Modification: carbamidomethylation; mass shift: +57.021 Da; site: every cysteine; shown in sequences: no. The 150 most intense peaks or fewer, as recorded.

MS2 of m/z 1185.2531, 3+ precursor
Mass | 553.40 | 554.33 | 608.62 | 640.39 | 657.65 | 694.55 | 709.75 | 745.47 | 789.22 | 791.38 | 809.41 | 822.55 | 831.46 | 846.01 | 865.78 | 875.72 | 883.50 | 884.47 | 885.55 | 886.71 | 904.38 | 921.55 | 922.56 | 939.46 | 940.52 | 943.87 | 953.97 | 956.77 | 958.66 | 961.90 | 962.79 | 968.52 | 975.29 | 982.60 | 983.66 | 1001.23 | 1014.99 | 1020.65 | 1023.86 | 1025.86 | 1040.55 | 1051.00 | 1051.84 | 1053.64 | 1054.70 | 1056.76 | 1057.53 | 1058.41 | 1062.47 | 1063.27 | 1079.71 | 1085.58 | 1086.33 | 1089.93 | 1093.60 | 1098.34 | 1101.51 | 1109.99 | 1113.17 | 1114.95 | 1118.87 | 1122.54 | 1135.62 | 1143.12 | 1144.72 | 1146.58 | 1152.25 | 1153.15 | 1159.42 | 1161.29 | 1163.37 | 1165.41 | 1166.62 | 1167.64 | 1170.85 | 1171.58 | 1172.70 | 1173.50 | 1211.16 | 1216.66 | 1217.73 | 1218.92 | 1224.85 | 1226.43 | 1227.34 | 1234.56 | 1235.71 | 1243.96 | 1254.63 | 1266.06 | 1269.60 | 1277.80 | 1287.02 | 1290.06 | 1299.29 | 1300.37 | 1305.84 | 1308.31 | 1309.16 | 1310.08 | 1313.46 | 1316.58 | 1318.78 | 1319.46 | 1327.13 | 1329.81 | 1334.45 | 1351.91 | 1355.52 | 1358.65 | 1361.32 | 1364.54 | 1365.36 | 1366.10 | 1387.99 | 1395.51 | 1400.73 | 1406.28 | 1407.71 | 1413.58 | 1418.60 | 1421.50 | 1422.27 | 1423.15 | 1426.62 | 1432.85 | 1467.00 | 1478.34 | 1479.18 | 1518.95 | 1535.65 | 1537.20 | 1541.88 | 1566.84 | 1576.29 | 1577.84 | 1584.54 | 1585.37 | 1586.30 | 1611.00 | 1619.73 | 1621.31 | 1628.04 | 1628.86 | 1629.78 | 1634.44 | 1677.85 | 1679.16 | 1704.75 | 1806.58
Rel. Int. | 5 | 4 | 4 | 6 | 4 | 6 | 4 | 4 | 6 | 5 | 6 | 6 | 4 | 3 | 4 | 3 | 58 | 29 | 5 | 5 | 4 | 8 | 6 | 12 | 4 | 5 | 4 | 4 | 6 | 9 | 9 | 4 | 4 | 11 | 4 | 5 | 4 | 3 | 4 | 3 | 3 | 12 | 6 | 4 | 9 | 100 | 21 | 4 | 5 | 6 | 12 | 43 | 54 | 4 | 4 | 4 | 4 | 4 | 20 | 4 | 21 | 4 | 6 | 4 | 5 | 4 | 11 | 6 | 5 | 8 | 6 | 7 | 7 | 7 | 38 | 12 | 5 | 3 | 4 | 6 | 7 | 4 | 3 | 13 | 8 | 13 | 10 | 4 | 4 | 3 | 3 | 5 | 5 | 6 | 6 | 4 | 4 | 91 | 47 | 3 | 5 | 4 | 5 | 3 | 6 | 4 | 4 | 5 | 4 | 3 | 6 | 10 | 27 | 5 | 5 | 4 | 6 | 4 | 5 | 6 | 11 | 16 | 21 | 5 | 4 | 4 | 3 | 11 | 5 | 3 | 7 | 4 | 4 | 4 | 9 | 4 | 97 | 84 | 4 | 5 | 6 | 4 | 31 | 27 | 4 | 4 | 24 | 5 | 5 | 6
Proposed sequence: VTVSPDLNIFQDTSDDESTATTYAVPELKPTAK (near certain, 99%)
Modifications: none | Monoisotopic mass: 3552.7359 Da | Explained intensity: 46% | Bonds covered: 16 of 32 | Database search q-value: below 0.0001 | Observed mass: 3552.737 Da
Peak assignments: 883.50 y8, 982.60 y9 +V, 1216.66 y11 +YA, 1418.60 y13 +TT, 1677.85 y16 +STA, 961.90 y18²⁺ +DE, 1113.17 y21²⁺ +TSD, 1170.85 y22²⁺ +D, 1234.56 y23²⁺ +Q, 1308.31 y24²⁺ +F, 1364.54 y25²⁺ +I, 1421.50 y26²⁺ +N, 1478.34 y27²⁺ +L, 1584.54 y29²⁺ +PD, 1056.76 y29³⁺, 1628.04 y30²⁺ +S, 1085.58 y30³⁺, 1152.25 y32³⁺ +TV, 939.46 b9, 1086.33 b10 +F, 1118.87 b21²⁺ or y31³⁺, 884.47 y8 isotope, 940.52 b9 isotope, 983.66 y9 isotope

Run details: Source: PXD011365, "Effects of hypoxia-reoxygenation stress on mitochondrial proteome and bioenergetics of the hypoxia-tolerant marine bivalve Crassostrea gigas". Sample source (organism): Magallana gigas. Conditions of this sample: material: gill mitochondria; extract: phosphoprotein-enriched mitochondrial proteins. The sample was digested using trypsin. Low-resolution MS/MS; allow 0.5 m/z on fragment masses.